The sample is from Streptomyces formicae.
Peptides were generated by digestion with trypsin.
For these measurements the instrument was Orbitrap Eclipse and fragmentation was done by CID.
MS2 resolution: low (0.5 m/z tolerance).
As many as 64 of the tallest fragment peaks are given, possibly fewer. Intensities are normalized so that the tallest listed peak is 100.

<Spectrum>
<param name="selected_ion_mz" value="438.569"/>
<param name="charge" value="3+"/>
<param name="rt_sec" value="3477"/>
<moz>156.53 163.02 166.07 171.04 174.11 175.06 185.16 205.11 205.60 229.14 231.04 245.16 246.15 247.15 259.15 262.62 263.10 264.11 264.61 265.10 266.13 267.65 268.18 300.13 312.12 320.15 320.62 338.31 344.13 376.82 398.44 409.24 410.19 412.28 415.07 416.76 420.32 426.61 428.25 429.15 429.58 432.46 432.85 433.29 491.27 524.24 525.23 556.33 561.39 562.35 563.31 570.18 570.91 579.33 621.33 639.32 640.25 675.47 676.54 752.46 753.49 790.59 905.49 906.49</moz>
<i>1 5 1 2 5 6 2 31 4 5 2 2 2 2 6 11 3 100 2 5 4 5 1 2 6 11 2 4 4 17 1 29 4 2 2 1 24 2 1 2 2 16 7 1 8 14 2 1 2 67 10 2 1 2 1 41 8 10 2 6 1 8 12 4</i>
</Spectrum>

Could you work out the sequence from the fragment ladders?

For precursor m/z 438.569 and charge 3+: neutral mass 1312.685 Da.

y ladder, starting at 19.018 for water plus a proton, read from the C-terminus:
y1 175.06: +156.04 = R
y2 312.12: +137.06 = H
y3 409.24: +97.12 = P
y4 524.24: +115.00 = D
y5 639.32: +115.08 = D
y6 752.46: +113.14 = L/I
Whole peptide (MH+) minus the last y ion: 561.23 = a gap consistent with A + W, or C(+57.02) + P, or E + Q, or R + T, after taking off the terminal +304.21

b series (read from the N-terminus; start 1.007, a proton):
b1 491.27: +490.26 = W with the terminal +304.21
b2 562.35: +71.08 = A
b3 675.47: +113.12 = L/I
b4 790.59: +115.12 = D
b5 905.49: +114.90 = D
Gap from the last b ion to MH+ - H2O: 390.19 = an unread stretch

The matching sequence is (tmtpro)-WALDDPHR, which has a calculated mass of 1312.685 Da. The masses do not tell L from I, so that choice is not read from the ladders.

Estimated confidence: 0.99
Fragment assignments: 562.35 [b2+], 639.32 [y5+], 205.11 [y3++], 409.24 [y3+], 376.82 [y6++], 524.24 [y4+], 905.49 [b5+], 262.62 [y4++], 320.15 [y5++], 563.31 [b2+ isotope], 675.47 [b3+], 491.27 [b1+], 790.59 [b4+], 640.25 [y5+ isotope], 312.12 [y2+], 175.06 [y1+], 752.46 [y6+], 906.49 [b5+ isotope], 410.19 [y3+ isotope], 561.39 [b7-H2O++], 412.28 [y7++], 525.23 [y4+ isotope], 676.54 [b3+ isotope], 753.49 [y6+ isotope]